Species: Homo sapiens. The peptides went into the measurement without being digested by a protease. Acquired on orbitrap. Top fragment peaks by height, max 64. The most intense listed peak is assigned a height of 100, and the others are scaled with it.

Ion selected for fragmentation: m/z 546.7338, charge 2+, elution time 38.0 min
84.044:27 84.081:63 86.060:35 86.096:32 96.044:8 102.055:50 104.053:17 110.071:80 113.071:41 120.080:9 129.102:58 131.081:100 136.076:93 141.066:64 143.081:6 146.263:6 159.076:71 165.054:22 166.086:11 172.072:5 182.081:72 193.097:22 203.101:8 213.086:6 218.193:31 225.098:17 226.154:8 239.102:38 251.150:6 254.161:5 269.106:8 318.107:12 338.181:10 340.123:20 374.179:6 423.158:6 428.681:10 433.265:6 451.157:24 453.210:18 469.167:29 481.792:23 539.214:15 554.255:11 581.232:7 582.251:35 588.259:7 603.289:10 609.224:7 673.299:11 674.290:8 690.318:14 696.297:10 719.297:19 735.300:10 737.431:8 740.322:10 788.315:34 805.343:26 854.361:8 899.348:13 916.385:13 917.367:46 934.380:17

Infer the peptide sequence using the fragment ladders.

The precursor is at m/z 546.7338, its charge is 2+, and its neutral mass is 1091.453 Da.

y series, C-terminal residue first, counted from water plus a proton (19.018):
y1 182.081: +163.063 = Y
y2 239.102: +57.021 = G
y 603.289: +364.187 = an unassigned stretch
y 690.318: +87.029 = S
y 805.343: +115.025 = D
y 934.380: +129.037 = E
Difference between MH+ and the last y ion: 158.08 = possibly A + S, or G + T (order not shown)

Reading the b ions from the N-terminus, with a proton (1.007) as the start:
b2 159.076: +158.069 = possibly A + S, or G + T (order not shown)
b 740.322: +581.246 = an unassigned stretch
b 854.361: +114.039 = N
From the end of the b ladder to the whole peptide (MH+, less water): 220.09 = possibly G + Y (order not shown)

Given the precursor mass, the b ion at 740.322 and the y ion at 603.289 break bonds that are 250.14 apart: possibly H + L/I (order not shown)

Partial sequence: [gap 158.069]EDS[gap 250.14]NGY.

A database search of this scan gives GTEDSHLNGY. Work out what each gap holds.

Gap 158.069 -> GT (158.069)
Gap 250.14 -> HL (250.143)
Calculated mass 1091.452 Da; observed 1091.453 Da.

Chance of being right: 99%
Fragment assignments: a2 = 131.08; immonium Y = 136.08; immonium H = 110.07; y1 = 182.08; b2 = 159.08; b2-H2O = 141.07; immonium E = 102.06; y8-NH3 = 917.37; y2 = 239.10; y7-NH3 = 788.32; immonium L/I = 86.10; EDSH internal = 469.17; immonium E-H2O = 84.04; y7 = 805.34; DSH internal = 340.12; DSHL internal = 453.21; SH internal = 225.10; y8 = 934.38; y6 = 690.32; y8-H2O = 916.39; y6-NH3 = 673.30; SHL internal = 338.18; y5 = 603.29; b7 = 740.32; b8 = 854.36; b6-H2O = 609.22; HL internal = 251.15; NG internal = 172.07